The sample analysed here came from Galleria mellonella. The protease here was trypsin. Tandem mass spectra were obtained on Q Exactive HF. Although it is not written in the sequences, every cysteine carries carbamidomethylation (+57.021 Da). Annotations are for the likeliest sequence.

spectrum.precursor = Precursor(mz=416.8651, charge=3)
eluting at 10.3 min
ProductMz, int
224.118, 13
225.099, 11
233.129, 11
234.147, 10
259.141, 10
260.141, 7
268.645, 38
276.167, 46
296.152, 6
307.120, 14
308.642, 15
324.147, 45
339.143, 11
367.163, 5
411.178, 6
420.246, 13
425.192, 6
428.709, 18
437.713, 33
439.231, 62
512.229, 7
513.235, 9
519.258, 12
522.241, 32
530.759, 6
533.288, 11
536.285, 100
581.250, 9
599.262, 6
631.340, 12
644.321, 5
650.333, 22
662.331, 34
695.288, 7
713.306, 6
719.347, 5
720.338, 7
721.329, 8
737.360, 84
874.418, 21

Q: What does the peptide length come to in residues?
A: The peptide is 10 residues long.

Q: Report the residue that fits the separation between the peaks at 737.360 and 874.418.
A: The match is histidine (H): gap 137.058, residue mass 137.059.

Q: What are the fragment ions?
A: y2 (276.167); y3 (439.231); y4 (536.285); y4++ (268.645); y5 (650.333); y6 (737.360); y7 (874.418); y7++ (437.713); y8++ (530.759); b4 (512.229); b5 (599.262); b6 (713.306); y2-NH3 (259.141); y4-NH3 (519.258); y6-H2O (719.347); y6-NH3 (720.338); y7-H2O++ (428.709); y8-NH3++ (522.241); b5-H2O (581.250); b6-H2O (695.288); int HS (225.099); int WH-CO (296.152); int WH (324.147); int HSN (339.143); int WHS (411.178); int TWH (425.192)

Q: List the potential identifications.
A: STWHSNPYTR, 99%